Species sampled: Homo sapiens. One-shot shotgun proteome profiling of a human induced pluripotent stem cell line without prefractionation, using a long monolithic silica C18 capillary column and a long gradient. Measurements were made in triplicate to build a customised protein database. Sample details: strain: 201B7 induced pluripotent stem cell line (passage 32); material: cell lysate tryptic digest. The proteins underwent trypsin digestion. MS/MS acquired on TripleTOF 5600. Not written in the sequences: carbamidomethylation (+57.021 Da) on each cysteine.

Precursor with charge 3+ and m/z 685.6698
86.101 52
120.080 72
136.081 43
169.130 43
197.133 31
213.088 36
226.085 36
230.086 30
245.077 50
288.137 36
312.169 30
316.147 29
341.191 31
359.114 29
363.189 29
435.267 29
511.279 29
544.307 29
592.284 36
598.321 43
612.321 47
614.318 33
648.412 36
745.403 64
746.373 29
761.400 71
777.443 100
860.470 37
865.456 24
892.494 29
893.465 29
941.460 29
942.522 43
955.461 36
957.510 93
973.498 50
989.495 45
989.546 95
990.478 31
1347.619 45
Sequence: GFGFTVVGGDEPDEFLQIK
Conf.: strong
Other possibilities: -
Formula: C95H139N21O30; Theoretical neutral mass: 2053.9997 Da; Precursor error: -5.9 ppm; Cleavages seen: 5 of 18; Protein: Membrane-associated guanylate kinase, WW and PDZ domain-containing protein 1 (MAGI1, Q96QZ7); Protein positions: 481-499; Species: Homo sapiens; Precursor neutral mass: 2053.988 Da; Residues the ladder does not order: G1-V7, G8-E11, F15-K19
Peaks accounted for: 777.443 -> y(6) | 989.546 -> y(8) | 120.080 -> imm. F | 1347.619 -> y(12) | 648.412 -> y(5) | 990.478 -> y(18)-H2O++ | 892.494 -> y(7)